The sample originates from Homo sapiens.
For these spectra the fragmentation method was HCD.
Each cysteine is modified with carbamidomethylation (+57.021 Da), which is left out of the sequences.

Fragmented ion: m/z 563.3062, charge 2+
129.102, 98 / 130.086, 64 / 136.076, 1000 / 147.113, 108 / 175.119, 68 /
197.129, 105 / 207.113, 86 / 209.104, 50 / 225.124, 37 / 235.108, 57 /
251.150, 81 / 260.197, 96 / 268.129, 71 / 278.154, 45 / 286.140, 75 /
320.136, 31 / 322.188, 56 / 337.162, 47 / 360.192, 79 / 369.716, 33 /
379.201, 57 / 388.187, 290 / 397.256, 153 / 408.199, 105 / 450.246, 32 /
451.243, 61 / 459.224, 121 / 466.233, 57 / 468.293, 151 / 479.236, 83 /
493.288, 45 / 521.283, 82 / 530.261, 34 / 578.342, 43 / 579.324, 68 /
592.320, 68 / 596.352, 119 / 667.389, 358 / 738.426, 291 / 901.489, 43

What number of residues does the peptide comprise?
Peptide length = 10 residues.

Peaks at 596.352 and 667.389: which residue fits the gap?
Delta = 71.037; match: alanine (A) (residue mass 71.037).

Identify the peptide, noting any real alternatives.
(-17.03)-QLYAAQAHLK 99%

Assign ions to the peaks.
136.076 immonium Y | 667.389 y6 | 738.426 y7 | 388.187 b3 | 397.256 y3 | 468.293 y4 | 459.224 b4 | 596.352 y5 | 147.113 y1 | 197.129 a2 | 408.199 int(AQAH) | 129.102 y1-H2O | 260.197 y2 | 207.113 b2-H2O | 251.150 int(HL) | 360.192 a3 | 579.324 y5-NH3 | 130.086 y1-NH3 | 235.108 int(YA) | 322.188 int(AHL) | 209.104 int(AH) | 337.162 int(QAH) | 901.489 y8 | 225.124 b2 | 530.261 b5 | 369.716 y7^2 | 450.246 int(QAHL)

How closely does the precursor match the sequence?
Error in ppm: 0.0 (calculated m/z 563.3062).

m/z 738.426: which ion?
Assignment for m/z 738.426: y7, i.e. the last 7 residues (AAQAHLK), charge 1+.

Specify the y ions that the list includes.
y1, y2, y3, y4, y5, y6, y7 and y8.